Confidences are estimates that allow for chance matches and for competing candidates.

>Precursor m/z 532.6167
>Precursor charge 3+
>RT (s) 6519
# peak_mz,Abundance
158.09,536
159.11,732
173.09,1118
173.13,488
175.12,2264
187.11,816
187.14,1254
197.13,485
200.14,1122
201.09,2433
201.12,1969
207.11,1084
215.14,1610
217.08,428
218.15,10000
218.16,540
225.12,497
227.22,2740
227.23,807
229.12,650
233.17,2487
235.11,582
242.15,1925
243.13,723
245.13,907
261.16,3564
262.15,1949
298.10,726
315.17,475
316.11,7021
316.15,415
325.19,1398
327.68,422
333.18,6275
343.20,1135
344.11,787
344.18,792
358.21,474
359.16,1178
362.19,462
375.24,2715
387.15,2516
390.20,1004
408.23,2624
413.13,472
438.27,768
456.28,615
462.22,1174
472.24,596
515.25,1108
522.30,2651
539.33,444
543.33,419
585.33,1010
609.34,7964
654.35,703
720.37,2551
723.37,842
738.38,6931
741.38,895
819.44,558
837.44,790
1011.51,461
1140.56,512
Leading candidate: IQTLESSVESFLSR, 0.99
Modified residues: none; Calculated mass: 1594.8203 Da; Precursor error: +5.0 ppm; Backbone bonds with an ion: 11 of 13; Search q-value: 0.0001; Taxon: Danio rerio; Precursor neutral mass: 1594.828 Da
Fragment annotation:
175.12	y1 +R
262.15	y2 +S
375.24	y3 +L
522.30	y4 +F
609.34	y5 +S
738.38	y6 +E
837.44	y7 +V
1011.51	y9 +SS
1140.56	y10 +E
242.15	b2 +IQ
343.20	b3 +T
456.28	b4 +L
585.33	b5 +E
158.09	y1-NH3
245.13	y2-NH3
358.21	y3-NH3
720.37	y6-H2O
819.44	y7-H2O
225.12	b2-NH3
325.19	b3-H2O
438.27	b4-H2O
654.35	b6-H2O
741.38	b7-H2O
316.15	int(SVE)
344.18	int(TLE)
472.24	int(QTLE)

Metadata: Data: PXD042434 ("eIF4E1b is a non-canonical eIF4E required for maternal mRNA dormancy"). The sample was prepared from Danio rerio. Digestion enzyme: trypsin. Which fragmentation method? HCD.